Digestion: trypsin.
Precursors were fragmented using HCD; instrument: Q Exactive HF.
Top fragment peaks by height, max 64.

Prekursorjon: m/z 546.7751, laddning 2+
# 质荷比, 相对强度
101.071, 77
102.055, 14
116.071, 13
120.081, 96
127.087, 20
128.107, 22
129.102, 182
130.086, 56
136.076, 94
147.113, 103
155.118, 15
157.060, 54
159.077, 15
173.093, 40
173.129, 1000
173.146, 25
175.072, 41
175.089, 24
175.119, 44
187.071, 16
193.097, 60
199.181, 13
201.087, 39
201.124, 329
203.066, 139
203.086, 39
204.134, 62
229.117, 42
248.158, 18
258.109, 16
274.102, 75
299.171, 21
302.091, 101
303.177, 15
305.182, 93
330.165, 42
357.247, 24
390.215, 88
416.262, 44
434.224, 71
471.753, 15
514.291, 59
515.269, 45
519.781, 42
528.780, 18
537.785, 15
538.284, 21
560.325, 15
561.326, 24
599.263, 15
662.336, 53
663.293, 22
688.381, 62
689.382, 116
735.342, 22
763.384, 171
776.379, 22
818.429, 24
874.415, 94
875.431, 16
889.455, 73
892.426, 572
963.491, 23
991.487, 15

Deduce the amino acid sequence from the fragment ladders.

The precursor at m/z 546.7751, charge 2+, has a neutral mass of 1091.536 Da.

y ions: C-terminus first, starting mass water plus a proton (19.018):
y1 147.113: +128.095 = K
y3 305.182: +158.069 = a gap (could be A + S, or G + T, in either order)
y4 434.224: +129.042 = E
y6 662.336: +228.112 = a gap (could be D + L/I, or E + V, or M + P, in either order)
y7 763.384: +101.048 = T
y8 892.426: +129.042 = E
y9 991.487: +99.061 = V
Subtract the last y ion from the whole peptide (MH+): 101.06 = T

b ions read from the N-terminal end; the starting point is a proton (1.007):
b2 201.124: +200.117 = a gap (could be L/I + S, or T + V, in either order)
b3 330.165: +129.041 = E

From these steps alone: TVET{228.112}E{158.069}K.

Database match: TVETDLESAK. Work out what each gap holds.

DL accounts for the 228.112 gap (calc. 228.111).
SA accounts for the 158.069 gap (calc. 158.069).
Its calculated mass is 1091.535 Da, and the precursor gives 1091.536.

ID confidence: 0.99
Explained peaks: 102.055: immonium E, 129.102: y1-H2O, 130.086: y1-NH3, 147.113: y1, 159.077: int SA, 173.129: a2, 201.124: b2, 229.117: int VE, 305.182: y3, 330.165: b3, 434.224: y4, 662.336: y6, 763.384: y7, 874.415: y8-H2O, 892.426: y8, 991.487: y9